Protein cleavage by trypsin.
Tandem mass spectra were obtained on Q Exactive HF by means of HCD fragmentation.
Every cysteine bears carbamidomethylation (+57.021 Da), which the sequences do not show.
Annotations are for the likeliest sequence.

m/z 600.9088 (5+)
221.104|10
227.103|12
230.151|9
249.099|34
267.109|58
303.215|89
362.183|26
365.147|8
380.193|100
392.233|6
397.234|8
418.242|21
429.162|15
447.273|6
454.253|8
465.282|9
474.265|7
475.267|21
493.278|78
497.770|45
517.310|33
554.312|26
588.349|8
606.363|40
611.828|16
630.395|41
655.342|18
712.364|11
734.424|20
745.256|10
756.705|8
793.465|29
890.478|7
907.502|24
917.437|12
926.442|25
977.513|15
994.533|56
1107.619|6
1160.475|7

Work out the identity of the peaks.
303.215 → y2 +KR
418.242 → y3 +D
517.310 → y4 +V
630.395 → y5 +L
793.465 → y6 +Y
397.234 → y6++
907.502 → y7 +N
454.253 → y7++
994.533 → y8 +S
497.770 → y8++
1107.619 → y9 +I
554.312 → y9++
611.828 → y10++ +D
655.342 → y11++ +S
712.364 → y13++ +GG
926.442 → y17++
267.109 → b2 +EH
380.193 → b3 +I
493.278 → b4 +I
606.363 → b5 +I
734.424 → b6 +Q
890.478 → y7-NH3
977.513 → y8-NH3
917.437 → y17-H2O++
249.099 → b2-H2O
362.183 → b3-H2O
475.267 → b4-H2O
588.349 → b5-H2O
465.282 → a4
227.103 → internal-PE
230.151 → internal-TK
365.147 → internal-SNY
429.162 → internal-PESD

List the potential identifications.
EHIIIQWTKPESDGGSDISNYLVDKR
Assignment confidence: 99%
Not ruled out: n/a